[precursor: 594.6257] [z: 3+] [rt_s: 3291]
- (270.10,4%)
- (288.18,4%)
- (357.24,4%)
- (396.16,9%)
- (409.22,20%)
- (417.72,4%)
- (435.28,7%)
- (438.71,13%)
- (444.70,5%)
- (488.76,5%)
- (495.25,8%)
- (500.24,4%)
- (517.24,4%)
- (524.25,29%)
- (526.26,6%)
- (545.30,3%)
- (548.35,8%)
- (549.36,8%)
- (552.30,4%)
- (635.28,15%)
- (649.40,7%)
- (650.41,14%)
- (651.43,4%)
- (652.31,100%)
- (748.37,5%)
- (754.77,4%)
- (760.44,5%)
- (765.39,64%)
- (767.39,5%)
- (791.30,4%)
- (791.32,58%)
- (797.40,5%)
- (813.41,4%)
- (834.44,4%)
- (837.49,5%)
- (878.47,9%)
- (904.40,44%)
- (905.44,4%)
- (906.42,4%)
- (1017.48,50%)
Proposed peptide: STSRDEDLLLQDFSR (secure)
Mods: none
Elemental formula: C74H120N22O29
Calculated monoisotopic mass: 1780.8592 Da
Error: -2.2 ppm
Backbone bonds with an ion: 7 of 14
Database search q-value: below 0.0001
Precursor neutral mass: 1780.855 Da
Fragment assignments: y3 (409.22) | y4 (524.25) | y5 (652.31) | y6 (765.39) | y7 (878.47) | y13++ (797.40) | b7 (791.32) | b7++ (396.16) | b8 (904.40) | b9 (1017.48) | y5-NH3 (635.28) | y6-NH3 (748.37) | b9-H2O++ (500.24)

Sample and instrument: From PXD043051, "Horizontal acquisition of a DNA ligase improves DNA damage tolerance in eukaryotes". Material from Adineta vaga was analysed. Conditions of this sample: material: whole animal soluble protein extract. The enzyme used for digestion was trypsin. Spectra were acquired on timsTOF Pro.